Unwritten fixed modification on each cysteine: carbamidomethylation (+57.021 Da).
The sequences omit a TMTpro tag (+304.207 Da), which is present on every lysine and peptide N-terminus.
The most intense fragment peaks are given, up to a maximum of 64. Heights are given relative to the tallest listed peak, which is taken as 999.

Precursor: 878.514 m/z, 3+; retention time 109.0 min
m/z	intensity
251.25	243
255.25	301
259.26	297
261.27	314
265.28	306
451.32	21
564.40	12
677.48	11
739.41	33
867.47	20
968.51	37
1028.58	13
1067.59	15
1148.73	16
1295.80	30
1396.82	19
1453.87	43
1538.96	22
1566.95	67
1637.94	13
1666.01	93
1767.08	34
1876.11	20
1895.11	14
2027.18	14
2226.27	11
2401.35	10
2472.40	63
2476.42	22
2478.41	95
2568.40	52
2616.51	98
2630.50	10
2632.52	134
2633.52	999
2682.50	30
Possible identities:
1. SNKPLFTGLVTQCQK - strong, 90%
PTMs: only the fixed ones; Molecular formula: C99[13C]21H200N24[15N]6O32S; Intensity explained: 41%; Bonds covered: 9 of 14; Measured neutral mass: 2632.520 Da
Assignments:
451.32 → y(1)
739.41 → y(3)
867.47 → y(4)
968.51 → y(5)
1067.59 → y(6)
1148.73 → b(5)
1295.80 → b(6)
1396.82 → b(7)
1453.87 → b(8)
1538.96 → a(9)
1566.95 → b(9)
1666.01 → b(10)
1767.08 → b(11)
1895.11 → b(12)
2633.52 → p

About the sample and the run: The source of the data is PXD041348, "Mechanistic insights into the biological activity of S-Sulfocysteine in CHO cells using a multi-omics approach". Origin (species): Cricetulus griseus. Conditions of this sample: run type: fraction series; strain: CHO-K1 GS; material: cells; extract: tryptic peptides, high pH reversed-phase fraction; fraction: fraction 4. Enzymatic digestion was performed using trypsin. Acquisition instrument: timsTOF Pro.